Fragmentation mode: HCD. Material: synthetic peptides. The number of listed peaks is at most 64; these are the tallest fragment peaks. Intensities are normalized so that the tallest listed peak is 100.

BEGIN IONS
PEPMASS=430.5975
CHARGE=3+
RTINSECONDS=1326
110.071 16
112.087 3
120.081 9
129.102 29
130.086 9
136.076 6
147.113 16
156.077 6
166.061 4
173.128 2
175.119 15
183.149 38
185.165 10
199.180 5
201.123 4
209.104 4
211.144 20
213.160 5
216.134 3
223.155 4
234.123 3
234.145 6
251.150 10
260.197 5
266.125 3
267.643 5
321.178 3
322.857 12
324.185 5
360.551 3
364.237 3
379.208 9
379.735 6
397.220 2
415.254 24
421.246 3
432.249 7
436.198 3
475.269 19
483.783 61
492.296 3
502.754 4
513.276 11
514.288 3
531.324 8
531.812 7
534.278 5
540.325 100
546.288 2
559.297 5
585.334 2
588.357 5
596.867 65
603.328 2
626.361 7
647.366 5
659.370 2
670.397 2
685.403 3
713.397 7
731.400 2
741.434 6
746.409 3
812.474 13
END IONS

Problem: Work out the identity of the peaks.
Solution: 175.119 y1, 531.324 y5, 379.735 y7²⁺, 415.254 y8²⁺, 483.783 y9²⁺, 322.857 y9³⁺, 540.325 y10²⁺, 360.551 y10³⁺, 596.867 y11²⁺, 211.144 b2, 670.397 y6-NH3, 741.434 y7-NH3, 812.474 y8-NH3, 475.269 y9-NH3²⁺, 531.812 y10-NH3²⁺, 588.357 y11-NH3²⁺, 183.149 a2, 209.104 HA internal, 223.155 LH-CO internal, 251.150 LH internal, 364.237 LLH internal, 110.071 H immonium, 112.087 R-NH3 immonium

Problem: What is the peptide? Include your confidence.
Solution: PLLHAARVSVAR
ID confidence: 99%